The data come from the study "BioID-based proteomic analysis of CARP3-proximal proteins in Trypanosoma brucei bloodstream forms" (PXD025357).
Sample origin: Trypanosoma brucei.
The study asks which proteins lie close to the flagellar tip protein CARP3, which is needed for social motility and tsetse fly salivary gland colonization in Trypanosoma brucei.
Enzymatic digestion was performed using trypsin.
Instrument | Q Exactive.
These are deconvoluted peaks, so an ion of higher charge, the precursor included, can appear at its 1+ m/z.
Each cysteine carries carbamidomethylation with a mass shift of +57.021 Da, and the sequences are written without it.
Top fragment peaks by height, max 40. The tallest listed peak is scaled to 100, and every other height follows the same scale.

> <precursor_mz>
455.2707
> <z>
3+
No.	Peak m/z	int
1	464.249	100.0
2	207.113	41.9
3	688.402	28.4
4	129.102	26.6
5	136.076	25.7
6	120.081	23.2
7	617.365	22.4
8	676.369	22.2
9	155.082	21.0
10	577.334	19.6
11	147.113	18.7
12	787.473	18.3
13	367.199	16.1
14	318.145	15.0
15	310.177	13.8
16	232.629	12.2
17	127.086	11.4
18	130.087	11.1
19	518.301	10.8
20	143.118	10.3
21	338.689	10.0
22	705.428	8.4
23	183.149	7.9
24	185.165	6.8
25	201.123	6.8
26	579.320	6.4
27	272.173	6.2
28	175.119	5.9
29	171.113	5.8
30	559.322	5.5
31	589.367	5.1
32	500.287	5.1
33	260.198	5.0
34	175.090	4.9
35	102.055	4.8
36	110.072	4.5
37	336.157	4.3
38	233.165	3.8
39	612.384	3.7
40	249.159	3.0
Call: KLFEVAVLPGYK [99%]
Mods: none
Chemical formula: C67H106N14O16
Monoisotopic mass: 1362.7911 Da
Matched intensity: 73%
Bond coverage: 8 of 11
From protein: Chaperone protein DNAJ, putative (Tb10.6k15.2000, Q38AB7)
Residues: 197-208
Measured neutral mass: 1362.790 Da
Order not fixed by the main ion series: K1-E4
Interpreted peaks: {"imm(E)": 102.055, "imm(F)": 120.081, "internal-PG-CO": 127.086, "y1-H2O": 129.102, "y1-NH3": 130.087, "imm(Y)": 136.076, "internal-VA-CO": 143.118, "y1": 147.113, "internal-PG": 155.082, "internal-VA": 171.113, "y4^2": 232.629, "y2": 310.177, "internal-PGY": 318.145, "y3": 367.199, "y4": 464.249, "b4-H2O": 500.287, "b4": 518.301, "y5": 577.334, "a5": 589.367, "b5": 617.365, "b6": 688.402, "b7": 787.473}